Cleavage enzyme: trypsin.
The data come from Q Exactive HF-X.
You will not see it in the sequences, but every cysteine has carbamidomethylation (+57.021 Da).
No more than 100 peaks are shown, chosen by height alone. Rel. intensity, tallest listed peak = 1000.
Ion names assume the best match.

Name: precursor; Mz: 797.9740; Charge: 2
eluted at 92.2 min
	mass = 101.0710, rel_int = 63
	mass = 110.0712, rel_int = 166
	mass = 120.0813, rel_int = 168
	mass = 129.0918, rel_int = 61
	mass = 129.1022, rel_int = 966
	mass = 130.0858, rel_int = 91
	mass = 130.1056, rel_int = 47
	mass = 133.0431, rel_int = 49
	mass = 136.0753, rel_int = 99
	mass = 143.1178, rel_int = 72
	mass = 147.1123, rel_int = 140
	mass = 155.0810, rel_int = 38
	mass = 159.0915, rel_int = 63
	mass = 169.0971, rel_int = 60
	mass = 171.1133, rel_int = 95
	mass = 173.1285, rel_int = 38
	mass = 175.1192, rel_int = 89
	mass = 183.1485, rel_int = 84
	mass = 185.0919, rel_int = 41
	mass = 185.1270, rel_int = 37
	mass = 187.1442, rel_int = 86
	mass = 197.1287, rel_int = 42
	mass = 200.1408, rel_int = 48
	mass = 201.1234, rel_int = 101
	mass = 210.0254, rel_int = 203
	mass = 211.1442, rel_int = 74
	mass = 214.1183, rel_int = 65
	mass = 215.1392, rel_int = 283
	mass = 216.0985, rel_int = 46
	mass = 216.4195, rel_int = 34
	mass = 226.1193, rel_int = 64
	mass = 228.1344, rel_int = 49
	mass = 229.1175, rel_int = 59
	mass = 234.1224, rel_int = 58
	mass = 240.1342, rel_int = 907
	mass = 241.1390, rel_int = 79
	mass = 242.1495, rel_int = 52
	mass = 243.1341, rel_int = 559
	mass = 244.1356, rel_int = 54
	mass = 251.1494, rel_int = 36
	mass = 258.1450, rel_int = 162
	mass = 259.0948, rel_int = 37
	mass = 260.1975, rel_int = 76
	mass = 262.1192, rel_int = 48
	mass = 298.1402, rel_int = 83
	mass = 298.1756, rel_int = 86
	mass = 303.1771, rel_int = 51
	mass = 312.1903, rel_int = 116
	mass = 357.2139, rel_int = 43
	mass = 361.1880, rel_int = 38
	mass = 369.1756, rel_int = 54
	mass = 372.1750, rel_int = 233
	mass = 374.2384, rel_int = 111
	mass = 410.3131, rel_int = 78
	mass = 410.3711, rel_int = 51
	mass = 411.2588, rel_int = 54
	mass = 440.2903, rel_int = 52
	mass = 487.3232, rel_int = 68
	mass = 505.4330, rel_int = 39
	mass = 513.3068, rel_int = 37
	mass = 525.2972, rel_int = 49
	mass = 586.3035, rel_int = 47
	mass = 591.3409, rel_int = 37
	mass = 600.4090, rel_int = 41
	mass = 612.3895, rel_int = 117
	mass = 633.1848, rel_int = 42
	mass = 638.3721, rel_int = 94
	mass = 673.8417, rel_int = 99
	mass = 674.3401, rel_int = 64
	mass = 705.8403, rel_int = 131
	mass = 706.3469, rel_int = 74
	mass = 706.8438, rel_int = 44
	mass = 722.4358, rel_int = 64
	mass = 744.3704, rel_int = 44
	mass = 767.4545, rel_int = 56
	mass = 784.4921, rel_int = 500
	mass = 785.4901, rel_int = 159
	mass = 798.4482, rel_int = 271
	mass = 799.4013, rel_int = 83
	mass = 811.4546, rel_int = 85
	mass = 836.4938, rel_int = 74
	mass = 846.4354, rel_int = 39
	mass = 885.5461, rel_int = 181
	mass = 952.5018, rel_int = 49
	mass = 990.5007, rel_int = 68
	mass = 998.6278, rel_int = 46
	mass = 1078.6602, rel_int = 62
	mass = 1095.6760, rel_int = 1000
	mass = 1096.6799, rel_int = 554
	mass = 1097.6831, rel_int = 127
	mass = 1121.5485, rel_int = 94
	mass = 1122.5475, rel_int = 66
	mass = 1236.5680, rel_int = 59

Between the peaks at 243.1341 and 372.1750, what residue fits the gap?
The separation is 129.0409, consistent with glutamate (E) at residue mass 129.0426.

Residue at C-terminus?
K (lysine).

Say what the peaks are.
147.1123 y1, 260.1975 y2, 374.2384 y3, 487.3232 y4, 600.4090 y5, 784.4921 y7, 885.5461 y8, 998.6278 y9, 1095.6760 y10, 612.3895 y11 2+, 243.1341 b2, 372.1750 b3, 811.4546 b7, 129.1022 y1-H2O, 130.0858 y1-NH3, 357.2139 y3-NH3, 767.4545 y7-NH3, 1078.6602 y10-NH3, 215.1392 a2, 298.1756 int(PSL), 312.1903 int(PLT), 411.2588 int(PSLL), 130.1056 y1-H2O 13C, 244.1356 b2 13C, 785.4901 y7 13C, 1096.6799 y10 13C, 1097.6831 y10 13C2

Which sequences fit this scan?
LEEKPLTPSLLNLK - 99%

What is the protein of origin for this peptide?
NADH-ubiquinone oxidoreductase 75 kDa subunit, mitochondrial (DPMN_161257, A0A9D4IPI0, Dreissena polymorpha), residues 683 to 696.

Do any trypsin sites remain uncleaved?
Zero missed sites.

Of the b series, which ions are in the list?
b2, b3 and b7.